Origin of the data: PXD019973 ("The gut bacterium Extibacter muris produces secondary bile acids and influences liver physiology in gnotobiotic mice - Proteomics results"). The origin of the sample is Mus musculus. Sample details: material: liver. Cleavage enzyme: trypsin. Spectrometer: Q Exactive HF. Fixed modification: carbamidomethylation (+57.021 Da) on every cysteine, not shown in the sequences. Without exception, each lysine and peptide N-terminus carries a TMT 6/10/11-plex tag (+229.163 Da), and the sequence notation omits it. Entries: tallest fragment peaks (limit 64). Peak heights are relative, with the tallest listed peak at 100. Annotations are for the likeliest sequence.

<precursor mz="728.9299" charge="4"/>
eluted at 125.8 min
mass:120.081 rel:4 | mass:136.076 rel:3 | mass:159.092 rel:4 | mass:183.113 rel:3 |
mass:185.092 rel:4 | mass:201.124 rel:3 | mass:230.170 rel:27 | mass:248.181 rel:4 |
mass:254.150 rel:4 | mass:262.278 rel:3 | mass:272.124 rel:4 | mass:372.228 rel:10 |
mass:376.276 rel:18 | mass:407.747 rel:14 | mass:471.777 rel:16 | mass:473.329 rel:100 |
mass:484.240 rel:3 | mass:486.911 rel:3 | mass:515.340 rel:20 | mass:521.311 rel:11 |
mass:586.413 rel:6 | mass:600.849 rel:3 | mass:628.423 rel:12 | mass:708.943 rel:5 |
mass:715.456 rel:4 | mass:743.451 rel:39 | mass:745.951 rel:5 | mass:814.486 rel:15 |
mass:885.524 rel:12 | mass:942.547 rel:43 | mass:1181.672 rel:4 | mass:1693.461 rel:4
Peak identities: y1 at 376.276; y2 at 473.329; y3 at 586.413; y4 at 715.456; b3 at 515.340; b4 at 628.423; b5 at 743.451; b6 at 814.486; b7 at 885.524; b8 at 942.547; b11-H2O at 1181.672; int SL-H2O at 183.113; int SL at 201.124; int AEA at 272.124; cleaved tag at 230.170
Call: TALLDAAGVASLLTTAEAVVTEIPK
Estimated probability: 90%
Modifications: only the fixed ones | Molecular formula: C125[13C]8H228N28[15N]2O41 | Precursor mass error: +0.6 ppm | Share of listed intensity explained: 75% | Source protein: 60 kDa heat shock protein, mitochondrial (Hspd1, P63038) | Order taken from the database: T1-L3, V9-T21